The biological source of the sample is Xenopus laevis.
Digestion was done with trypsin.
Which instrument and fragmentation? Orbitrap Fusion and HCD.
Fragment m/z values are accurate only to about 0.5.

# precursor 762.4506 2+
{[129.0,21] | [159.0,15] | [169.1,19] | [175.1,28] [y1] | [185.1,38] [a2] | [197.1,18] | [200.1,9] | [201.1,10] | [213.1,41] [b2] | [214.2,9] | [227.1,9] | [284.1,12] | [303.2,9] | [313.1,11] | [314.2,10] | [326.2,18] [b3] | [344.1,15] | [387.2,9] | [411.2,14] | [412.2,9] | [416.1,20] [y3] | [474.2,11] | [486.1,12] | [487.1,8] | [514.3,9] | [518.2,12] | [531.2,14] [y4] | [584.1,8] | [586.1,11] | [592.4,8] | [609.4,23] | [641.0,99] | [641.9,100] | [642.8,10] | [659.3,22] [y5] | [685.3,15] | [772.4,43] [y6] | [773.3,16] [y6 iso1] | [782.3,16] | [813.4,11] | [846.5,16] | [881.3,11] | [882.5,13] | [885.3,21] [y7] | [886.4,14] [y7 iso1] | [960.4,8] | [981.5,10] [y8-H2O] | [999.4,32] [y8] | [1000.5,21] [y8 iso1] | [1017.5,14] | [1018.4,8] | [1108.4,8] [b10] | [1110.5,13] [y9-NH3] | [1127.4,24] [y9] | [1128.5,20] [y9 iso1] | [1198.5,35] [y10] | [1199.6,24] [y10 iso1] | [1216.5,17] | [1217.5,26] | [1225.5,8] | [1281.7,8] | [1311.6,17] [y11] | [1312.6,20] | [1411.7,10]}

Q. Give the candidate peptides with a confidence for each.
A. {"LVLAQNILQDIQR": "near certain"}

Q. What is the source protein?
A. Large proline-rich protein bag6-B (Bag6-b, Q6PA26), residues 152 to 164; it is shared, with other genes numbering 2.

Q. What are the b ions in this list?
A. b2, b3 and b10.

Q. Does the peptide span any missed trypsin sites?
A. No missed sites.